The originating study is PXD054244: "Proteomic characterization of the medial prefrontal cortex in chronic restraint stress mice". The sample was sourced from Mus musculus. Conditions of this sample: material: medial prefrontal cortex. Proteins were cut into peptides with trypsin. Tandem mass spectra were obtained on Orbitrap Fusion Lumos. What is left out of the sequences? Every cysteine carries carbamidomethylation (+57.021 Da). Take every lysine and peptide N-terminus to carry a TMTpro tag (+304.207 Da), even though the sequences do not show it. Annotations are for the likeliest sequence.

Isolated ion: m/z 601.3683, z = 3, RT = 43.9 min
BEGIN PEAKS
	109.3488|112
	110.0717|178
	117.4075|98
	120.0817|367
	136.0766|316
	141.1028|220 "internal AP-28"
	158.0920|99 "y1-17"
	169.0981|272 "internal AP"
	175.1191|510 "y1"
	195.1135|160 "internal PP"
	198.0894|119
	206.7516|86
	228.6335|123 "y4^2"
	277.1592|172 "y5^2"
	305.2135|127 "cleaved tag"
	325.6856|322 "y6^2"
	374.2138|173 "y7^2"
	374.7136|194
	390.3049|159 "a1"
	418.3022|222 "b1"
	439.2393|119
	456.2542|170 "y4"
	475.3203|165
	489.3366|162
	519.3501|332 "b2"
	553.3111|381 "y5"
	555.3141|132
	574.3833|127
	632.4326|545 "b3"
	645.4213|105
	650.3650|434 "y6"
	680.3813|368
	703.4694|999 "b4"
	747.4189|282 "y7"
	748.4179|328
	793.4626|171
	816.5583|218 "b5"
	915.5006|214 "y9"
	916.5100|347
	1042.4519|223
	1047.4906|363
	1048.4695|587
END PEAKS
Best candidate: LTLALAPAPPPPPSR (confidence 0.99)
Theoretical neutral mass: 1801.0786 Da
Error: +2.5 ppm
Explained intensity: 57%
Cleavages seen: 11 of 14
Residues whose order the peaks leave open: P7-A8, P12-S14